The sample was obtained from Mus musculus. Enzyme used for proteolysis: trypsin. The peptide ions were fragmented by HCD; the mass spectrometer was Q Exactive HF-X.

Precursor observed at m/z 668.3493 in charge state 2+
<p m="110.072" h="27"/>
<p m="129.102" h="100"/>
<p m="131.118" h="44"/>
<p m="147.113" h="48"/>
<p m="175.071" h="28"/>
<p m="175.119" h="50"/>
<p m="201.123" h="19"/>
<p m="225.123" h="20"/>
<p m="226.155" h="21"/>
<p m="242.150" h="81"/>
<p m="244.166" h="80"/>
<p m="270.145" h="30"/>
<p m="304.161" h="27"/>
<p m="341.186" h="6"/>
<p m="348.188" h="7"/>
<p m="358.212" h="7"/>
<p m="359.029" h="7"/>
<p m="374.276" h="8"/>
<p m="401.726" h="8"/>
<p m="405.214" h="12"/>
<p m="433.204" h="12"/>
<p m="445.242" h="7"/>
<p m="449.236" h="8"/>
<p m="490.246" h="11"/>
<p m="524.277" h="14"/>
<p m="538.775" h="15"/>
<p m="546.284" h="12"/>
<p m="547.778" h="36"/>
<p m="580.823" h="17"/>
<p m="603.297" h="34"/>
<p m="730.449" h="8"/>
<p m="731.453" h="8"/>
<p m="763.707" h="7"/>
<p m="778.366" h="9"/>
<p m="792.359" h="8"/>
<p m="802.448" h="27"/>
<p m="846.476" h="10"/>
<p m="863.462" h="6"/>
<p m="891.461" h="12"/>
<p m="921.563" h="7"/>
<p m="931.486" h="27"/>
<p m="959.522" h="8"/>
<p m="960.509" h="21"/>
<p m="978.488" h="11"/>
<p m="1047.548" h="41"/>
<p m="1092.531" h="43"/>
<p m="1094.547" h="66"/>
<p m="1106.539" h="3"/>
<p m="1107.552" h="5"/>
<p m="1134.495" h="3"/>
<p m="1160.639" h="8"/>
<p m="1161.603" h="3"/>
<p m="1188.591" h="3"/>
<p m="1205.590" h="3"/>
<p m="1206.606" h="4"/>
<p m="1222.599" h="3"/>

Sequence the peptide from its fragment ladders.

Neutral precursor mass: 1334.684 Da, from m/z 668.3493 at charge 2+.

y ladder, starting at 19.018 for water plus a proton, read from the C-terminus:
y1 175.119: +156.101 = R
y2 304.161: +129.042 = E
y3 433.204: +129.043 = E
y4 546.284: +113.080 = L/I
y6 802.448: +256.164 = a gap that fits K + Q (order open)
y7 931.486: +129.038 = E
y8 1094.547: +163.061 = Y
y9 1222.599: +128.052 = Q
Delta mass, final y ion to intact peptide (MH+): 113.09 = L/I

Beginning at a proton (1.007), read the b ions from the N-terminus:
b2 242.150: +241.143 = a gap that fits L/I + Q (order open)
b3 405.214: +163.064 = Y

Reading, N- to C-terminus: LQYE[256.164]LEER (unresolved stretches are given as masses). Mass does not tell L from I, so L stands for either.

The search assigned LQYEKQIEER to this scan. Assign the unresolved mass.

256.164 Da is KQ, whose residues add up to 256.154.
The peptide's calculated mass is 1334.683 Da.

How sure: very strong, 99%
Ion assignments: y1 175.119, b2-NH3 225.123, b2 242.150, y2 304.161, y6²⁺ 401.726, b3 405.214, y3 433.204, y8-H2O²⁺ 538.775, y4 546.284, y8²⁺ 547.778, y9-NH3²⁺ 603.297, y6 802.448, y7 931.486, y8 1094.547, y9-NH3 1205.590, y9 1222.599